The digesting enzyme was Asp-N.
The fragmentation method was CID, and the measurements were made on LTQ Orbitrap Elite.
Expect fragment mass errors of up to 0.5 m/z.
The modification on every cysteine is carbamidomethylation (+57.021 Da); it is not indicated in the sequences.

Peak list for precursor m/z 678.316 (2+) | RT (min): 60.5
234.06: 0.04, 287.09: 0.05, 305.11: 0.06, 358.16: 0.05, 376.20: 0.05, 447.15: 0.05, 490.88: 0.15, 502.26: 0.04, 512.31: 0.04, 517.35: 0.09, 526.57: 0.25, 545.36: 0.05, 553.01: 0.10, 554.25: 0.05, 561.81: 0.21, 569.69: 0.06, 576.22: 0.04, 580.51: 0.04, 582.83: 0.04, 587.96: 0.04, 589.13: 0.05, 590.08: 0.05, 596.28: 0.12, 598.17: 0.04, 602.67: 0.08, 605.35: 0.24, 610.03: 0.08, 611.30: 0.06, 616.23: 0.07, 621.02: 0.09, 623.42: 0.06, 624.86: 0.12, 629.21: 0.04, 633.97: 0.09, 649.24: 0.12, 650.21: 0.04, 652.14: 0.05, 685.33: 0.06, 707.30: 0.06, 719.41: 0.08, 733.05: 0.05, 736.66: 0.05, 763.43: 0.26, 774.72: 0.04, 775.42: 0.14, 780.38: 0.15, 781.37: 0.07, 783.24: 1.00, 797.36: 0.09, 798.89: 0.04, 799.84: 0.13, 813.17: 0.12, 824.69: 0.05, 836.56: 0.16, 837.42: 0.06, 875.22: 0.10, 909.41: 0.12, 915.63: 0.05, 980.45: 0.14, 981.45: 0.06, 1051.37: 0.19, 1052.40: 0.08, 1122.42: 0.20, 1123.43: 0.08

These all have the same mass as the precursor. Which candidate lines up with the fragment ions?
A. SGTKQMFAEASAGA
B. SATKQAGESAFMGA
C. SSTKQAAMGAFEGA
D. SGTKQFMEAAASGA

SGTKQFMEAAASGA (D).

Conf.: secure
Fragment annotation: y3+ 234.06, y4-H2O+ 287.09, y4+ 305.11, y5-H2O+ 358.16, y5+ 376.20, y6+ 447.15, b9++ 490.88, b5+ 502.26, b11++ 561.81, y7+ 576.22, b12++ 605.35, b13++ 633.97, b6+ 649.24, b6+ M+1 650.21, y8+ 707.30, b7+ 780.38, b7+ M+1 781.37, b8+ 909.41, b9+ 980.45, b9+ M+1 981.45, b10+ 1051.37, b10+ M+1 1052.40, b11+ 1122.42, b11+ M+1 1123.43